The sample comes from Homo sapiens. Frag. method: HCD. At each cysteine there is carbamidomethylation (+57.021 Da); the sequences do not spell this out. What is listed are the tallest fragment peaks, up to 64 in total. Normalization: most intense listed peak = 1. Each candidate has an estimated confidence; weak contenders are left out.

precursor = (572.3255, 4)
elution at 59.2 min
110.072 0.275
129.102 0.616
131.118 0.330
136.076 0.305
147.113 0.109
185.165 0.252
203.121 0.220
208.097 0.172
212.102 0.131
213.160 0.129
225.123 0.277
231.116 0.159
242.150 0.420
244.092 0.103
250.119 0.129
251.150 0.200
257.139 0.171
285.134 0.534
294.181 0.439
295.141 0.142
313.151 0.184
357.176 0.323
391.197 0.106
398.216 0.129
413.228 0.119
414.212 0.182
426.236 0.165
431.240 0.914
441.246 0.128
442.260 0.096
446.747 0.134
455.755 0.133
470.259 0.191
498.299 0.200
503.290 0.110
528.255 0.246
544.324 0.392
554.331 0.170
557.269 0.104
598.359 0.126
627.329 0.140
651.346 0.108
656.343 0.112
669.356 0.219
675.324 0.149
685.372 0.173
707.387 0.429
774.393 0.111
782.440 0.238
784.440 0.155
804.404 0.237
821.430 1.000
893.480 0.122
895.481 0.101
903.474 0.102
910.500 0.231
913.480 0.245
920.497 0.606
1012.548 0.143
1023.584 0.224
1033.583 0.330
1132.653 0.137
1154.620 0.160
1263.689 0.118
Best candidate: IQDLKPNTIMVLVNYIHFK
Est. probability: 99%
Chemical formula: C107H172N26O27S; Theoretical neutral mass: 2285.2606 Da; Bonds covered: 15 of 18; Protein: Thyroxine-binding globulin (SERPINA7, P05543); Location: 189-207; Precursor neutral mass: 2285.273 Da; Stretches of unproven order: I1-Q2, P6-T8
Explained peaks: 147.113 is y1, 294.181 is y2, 431.240 is y3, 544.324 is y4, 707.387 is y5, 821.430 is y6, 920.497 is y7, 1033.583 is y8, 1132.653 is y9, 1263.689 is y10, 242.150 is b2, 357.176 is b3, 470.259 is b4, 598.359 is b5, 910.500 is b8, 455.755 is b8²⁺, 1023.584 is b9, 1154.620 is b10, 129.102 is y1-H2O, 413.228 is y3-H2O, 414.212 is y3-NH3, 804.404 is y6-NH3, 903.474 is y7-NH3, 225.123 is b2-NH3, 893.480 is b8-NH3, 446.747 is b8-H2O²⁺, 503.290 is b9-H2O²⁺, 185.165 is internal-VL-CO, 203.121 is internal-MV-CO, 212.102 is internal-PN, 213.160 is internal-VL, 231.116 is internal-MV, 244.092 is internal-QD, 251.150 is internal-IH, 257.139 is internal-HF-CO, 285.134 is internal-HF, 295.141 is internal-PNT-H2O, 313.151 is internal-PNT, 391.197 is internal-NYI, 398.216 is internal-IHF, 426.236 is internal-PNTI, 441.246 is internal-KPNT, 528.255 is internal-NYIH, 656.343 is internal-PNTIMV, 110.072 is imm. H, 136.076 is imm. Y